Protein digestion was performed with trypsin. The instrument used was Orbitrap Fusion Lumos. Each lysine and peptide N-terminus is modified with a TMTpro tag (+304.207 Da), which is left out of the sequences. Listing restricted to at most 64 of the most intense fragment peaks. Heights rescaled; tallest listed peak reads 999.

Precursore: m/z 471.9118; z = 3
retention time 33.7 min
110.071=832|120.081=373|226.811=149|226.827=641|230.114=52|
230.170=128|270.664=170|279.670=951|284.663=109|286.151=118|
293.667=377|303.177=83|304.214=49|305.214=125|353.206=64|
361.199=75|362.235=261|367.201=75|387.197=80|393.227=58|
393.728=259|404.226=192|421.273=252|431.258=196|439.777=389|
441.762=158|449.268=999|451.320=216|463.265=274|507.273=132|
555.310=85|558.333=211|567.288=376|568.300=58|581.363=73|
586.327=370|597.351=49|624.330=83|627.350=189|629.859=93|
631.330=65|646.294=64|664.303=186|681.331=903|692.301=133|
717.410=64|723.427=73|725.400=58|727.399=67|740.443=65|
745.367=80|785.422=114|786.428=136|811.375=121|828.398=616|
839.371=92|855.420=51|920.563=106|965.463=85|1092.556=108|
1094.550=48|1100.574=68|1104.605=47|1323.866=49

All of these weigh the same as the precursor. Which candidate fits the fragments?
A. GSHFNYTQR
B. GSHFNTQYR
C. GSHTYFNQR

(A)

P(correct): 99%
Interpreted peaks: 449.268 = b(2); 681.331 = y(5); 110.071 = imm(H); 828.398 = y(6); 293.667 = b(3)(2+); 567.288 = y(4); 120.081 = imm(F); 586.327 = b(3); 362.235 = b(1); 421.273 = a(2); 558.333 = a(3); 431.258 = b(2)-H2O; 404.226 = y(3); 664.303 = y(5)-NH3; 305.214 = intact tag; 811.375 = y(6)-NH3; 286.151 = y(2)-NH3; 284.663 = b(3)-H2O(2+); 965.463 = y(7); 303.177 = y(2); 387.197 = y(3)-NH3; 367.201 = b(4)(2+); 230.114 = internal TQ